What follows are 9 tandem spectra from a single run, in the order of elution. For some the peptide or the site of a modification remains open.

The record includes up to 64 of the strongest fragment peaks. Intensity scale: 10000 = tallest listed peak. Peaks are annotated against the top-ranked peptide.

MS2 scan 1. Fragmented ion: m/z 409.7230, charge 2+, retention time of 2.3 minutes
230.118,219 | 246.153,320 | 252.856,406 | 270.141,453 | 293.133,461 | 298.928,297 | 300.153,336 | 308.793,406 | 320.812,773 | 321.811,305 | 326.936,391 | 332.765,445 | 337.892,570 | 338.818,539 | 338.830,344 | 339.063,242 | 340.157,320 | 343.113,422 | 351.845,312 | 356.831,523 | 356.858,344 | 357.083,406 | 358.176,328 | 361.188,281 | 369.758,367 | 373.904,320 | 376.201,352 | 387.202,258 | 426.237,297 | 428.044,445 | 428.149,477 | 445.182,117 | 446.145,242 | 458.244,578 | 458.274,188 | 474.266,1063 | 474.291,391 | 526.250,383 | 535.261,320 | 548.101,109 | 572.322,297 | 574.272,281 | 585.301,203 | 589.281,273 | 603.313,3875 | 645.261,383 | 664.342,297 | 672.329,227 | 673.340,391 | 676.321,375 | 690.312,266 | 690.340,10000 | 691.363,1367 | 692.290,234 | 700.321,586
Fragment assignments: 246.15 y2 +AR, 474.27 y4 +VE, 603.31 y5 +E, 690.34 y6 +S, 358.18 y3-NH3, 585.30 y5-H2O, 672.33 y6-H2O, 426.24 b4-H2O, 300.15 internal VEA
Rank 1: KSEVEAR 55%; or something unlisted 45%

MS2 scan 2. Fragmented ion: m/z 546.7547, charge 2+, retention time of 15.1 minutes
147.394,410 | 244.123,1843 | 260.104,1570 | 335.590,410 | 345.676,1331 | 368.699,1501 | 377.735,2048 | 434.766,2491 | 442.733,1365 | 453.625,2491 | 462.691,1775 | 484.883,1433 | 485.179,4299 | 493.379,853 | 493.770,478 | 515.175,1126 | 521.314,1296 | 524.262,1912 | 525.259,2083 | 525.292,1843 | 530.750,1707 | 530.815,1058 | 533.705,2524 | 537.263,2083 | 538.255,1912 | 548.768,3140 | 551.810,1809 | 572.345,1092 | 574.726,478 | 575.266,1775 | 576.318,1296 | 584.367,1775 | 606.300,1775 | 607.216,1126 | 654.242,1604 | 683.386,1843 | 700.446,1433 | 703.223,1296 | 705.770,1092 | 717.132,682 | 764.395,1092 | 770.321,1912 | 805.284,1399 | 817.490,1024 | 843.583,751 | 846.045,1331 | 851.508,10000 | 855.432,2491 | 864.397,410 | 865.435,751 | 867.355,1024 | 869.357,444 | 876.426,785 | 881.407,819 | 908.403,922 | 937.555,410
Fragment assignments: none
Rank 1: unidentified

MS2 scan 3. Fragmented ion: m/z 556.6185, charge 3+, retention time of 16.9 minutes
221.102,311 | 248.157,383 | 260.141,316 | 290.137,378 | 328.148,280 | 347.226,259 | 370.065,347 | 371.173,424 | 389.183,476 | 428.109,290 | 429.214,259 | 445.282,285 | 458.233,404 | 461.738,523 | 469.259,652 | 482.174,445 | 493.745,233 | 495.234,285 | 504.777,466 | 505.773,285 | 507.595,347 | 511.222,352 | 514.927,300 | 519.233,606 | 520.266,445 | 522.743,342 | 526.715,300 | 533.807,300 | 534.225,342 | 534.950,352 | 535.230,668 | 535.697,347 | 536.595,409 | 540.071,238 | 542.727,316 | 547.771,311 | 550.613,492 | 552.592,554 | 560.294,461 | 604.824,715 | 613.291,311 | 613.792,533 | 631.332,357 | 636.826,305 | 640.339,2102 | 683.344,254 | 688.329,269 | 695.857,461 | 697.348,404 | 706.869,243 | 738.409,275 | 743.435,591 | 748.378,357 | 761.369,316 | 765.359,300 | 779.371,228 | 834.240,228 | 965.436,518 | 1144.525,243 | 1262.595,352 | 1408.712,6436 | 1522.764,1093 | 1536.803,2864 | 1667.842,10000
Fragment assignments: none
Rank 1: no peptide assigned

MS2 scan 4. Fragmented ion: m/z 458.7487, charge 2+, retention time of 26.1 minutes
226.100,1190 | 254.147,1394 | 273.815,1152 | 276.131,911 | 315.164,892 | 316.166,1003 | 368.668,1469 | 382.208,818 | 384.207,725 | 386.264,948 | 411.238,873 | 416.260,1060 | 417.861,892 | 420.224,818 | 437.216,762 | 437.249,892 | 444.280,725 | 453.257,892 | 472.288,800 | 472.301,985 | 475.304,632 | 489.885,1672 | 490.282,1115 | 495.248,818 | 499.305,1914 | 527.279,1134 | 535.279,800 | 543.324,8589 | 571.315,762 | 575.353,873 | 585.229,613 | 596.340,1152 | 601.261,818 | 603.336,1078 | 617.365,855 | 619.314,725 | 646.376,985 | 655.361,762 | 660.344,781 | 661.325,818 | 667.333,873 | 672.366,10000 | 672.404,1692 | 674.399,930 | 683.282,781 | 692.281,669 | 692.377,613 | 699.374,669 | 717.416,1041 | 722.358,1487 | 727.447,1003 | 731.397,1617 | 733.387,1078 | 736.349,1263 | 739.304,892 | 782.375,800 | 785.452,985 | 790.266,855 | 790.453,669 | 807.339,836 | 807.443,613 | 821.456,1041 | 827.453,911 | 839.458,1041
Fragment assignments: 472.29 y4, 543.32 y5 +A, 672.37 y6 +E, 785.45 y7 +L
Rank 1: MLEASPLR 80%; or something unlisted 20%

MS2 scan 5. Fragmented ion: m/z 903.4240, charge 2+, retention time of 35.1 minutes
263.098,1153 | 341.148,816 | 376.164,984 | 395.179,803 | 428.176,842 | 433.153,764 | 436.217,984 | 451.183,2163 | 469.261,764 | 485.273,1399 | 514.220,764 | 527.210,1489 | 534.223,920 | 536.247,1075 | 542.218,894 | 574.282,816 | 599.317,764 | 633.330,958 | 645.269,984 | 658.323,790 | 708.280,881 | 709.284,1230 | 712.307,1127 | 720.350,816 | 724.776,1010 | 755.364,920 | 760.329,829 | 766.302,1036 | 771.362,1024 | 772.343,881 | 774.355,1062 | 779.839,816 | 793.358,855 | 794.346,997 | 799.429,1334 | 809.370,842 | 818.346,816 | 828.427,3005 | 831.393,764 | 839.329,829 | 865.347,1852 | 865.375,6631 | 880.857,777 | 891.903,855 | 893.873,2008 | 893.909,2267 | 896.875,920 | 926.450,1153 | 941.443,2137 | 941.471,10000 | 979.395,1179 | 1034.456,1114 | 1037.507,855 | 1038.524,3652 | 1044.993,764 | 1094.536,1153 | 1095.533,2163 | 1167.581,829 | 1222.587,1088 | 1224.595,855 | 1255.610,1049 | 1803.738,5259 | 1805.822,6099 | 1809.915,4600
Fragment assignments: none
Rank 1: unidentified

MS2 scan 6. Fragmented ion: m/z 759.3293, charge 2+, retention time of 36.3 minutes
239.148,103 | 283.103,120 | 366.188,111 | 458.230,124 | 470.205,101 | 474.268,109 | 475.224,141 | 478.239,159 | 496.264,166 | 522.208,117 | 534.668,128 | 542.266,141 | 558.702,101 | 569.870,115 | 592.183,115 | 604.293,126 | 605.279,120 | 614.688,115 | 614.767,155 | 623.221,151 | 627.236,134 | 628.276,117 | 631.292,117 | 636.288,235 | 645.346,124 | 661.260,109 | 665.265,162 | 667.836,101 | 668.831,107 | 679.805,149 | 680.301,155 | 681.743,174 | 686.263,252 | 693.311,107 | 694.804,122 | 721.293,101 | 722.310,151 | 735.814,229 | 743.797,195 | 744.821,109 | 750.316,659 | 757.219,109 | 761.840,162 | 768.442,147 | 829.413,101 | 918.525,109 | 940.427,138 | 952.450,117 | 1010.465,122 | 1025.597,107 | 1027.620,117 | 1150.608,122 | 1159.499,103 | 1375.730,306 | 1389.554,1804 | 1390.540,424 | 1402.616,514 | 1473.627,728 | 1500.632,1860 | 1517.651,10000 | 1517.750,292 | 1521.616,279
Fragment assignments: none
Rank 1: not identified

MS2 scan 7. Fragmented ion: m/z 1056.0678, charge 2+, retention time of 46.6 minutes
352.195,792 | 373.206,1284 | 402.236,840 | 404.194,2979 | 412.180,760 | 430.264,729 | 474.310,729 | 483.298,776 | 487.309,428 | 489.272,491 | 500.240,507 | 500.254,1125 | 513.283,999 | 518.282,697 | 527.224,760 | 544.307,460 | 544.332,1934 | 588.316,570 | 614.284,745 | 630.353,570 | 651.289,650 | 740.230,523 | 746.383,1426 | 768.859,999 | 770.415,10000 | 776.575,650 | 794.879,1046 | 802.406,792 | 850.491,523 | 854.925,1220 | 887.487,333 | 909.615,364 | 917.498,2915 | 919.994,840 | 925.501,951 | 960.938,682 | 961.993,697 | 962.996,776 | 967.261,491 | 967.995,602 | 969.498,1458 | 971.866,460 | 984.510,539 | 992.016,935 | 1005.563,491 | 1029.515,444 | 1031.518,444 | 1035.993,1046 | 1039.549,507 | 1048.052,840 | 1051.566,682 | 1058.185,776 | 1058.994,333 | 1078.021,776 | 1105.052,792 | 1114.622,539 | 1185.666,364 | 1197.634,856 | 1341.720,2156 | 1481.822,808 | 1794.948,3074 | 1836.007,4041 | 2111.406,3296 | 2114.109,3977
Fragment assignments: none
Rank 1: no confident match

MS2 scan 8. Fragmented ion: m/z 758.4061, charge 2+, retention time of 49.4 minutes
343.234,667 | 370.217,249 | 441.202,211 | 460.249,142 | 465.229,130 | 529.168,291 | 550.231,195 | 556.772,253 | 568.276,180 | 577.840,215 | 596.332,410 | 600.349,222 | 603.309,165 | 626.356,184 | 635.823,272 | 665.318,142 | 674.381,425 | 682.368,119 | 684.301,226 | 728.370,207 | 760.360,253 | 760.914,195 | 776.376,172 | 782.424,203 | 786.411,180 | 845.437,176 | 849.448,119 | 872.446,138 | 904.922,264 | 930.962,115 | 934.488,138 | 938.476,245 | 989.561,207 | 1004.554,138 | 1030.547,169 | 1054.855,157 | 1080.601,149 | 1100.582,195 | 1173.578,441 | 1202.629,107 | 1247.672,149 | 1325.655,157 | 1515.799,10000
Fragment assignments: none
Rank 1: no confident match

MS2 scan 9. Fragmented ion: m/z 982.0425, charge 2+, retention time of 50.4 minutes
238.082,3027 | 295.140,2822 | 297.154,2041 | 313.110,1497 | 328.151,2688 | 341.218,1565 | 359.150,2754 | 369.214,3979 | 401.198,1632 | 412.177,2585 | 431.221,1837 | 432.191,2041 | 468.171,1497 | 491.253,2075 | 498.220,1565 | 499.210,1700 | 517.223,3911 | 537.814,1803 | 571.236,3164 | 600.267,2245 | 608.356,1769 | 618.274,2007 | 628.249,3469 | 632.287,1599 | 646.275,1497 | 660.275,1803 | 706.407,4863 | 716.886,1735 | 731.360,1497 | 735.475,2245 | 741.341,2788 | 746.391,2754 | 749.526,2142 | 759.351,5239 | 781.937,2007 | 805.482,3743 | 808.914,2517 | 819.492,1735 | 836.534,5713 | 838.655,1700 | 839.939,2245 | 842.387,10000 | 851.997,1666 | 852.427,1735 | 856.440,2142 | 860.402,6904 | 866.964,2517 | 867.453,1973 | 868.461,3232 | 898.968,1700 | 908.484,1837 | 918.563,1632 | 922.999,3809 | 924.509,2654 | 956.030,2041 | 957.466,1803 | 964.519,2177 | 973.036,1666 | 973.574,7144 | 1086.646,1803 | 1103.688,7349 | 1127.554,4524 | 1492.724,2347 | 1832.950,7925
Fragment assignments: none
Rank 1: no confident match

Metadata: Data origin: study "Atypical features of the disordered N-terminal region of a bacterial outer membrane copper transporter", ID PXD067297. The sample was sourced from Caulobacter vibrioides NA1000. Recorded for this sample: strain: NA1000; medium: PYE. Digestion was done with trypsin. Instrument of acquisition: timsTOF Pro.